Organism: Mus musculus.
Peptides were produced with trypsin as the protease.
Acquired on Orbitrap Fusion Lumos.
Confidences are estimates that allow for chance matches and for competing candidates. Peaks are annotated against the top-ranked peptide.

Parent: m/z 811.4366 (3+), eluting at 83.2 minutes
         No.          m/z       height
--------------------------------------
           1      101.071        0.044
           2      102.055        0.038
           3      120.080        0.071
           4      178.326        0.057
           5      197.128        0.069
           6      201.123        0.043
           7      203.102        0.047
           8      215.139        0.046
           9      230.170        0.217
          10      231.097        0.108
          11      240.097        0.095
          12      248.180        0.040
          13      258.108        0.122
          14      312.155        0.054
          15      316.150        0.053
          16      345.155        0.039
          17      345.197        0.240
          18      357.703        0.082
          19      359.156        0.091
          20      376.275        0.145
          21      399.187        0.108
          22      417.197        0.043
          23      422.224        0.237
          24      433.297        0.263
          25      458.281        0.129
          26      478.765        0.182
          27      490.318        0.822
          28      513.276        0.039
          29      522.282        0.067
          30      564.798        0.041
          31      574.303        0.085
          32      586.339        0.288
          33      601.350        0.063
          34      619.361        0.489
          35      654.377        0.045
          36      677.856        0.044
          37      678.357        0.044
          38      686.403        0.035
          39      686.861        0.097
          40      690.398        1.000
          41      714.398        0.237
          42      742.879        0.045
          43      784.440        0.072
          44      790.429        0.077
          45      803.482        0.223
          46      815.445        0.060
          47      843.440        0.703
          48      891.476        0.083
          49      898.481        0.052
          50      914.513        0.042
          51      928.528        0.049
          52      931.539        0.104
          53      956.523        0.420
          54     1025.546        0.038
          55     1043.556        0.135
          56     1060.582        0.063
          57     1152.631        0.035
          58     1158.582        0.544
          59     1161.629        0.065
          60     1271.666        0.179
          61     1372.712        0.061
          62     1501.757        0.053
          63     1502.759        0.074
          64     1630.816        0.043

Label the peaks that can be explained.
ion	m/z
y1 +K[TMT6plex]	376.28
y2 +G	433.30
y3 +G	490.32
y4 +E	619.36
y5 +A	690.40
y6 +I	803.48
y7 +Q	931.54
y8 +E	1060.58
y9 +T	1161.63
b1 +[TMT6plex]-N[Deamidated]	345.20
b2 +L	458.28
b3 +Q	586.34
b4 +Q	714.40
b5 +E	843.44
b6 +I	956.52
b7 +S	1043.56
b8 +D	1158.58
b9 +L	1271.67
b10 +T	1372.71
b11 +E	1501.76
y4-H2O	601.35
y7-NH3	914.51
y8-NH3(2+)	522.28
y11-NH3(2+)	686.86
b7-H2O	1025.55
a4	686.40
a5	815.45
a6	928.53
int. LT-H2O	197.13
int. IS	201.12
int. TE-CO	203.10
int. LT	215.14
int. TE	231.10
int. QE-H2O	240.10
int. QE	258.11
int. ISD	316.15
int. TEQ	359.16
int. SDLT	417.20
immonium Q	101.07
immonium E	102.06
whole tag	230.17
b11 M+1	1502.76

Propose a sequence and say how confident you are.
[TMT6plex]-N[Deamidated]LQQEISDLTEQIAEGGK[TMT6plex]
Confidence: confident
Other possibilities: none close

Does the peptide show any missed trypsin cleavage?
The peptide contains none.

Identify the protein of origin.
Myosin-2 (Myh2, G3UW82), residues 1511 to 1528 (other genes whose proteins hold it: 3).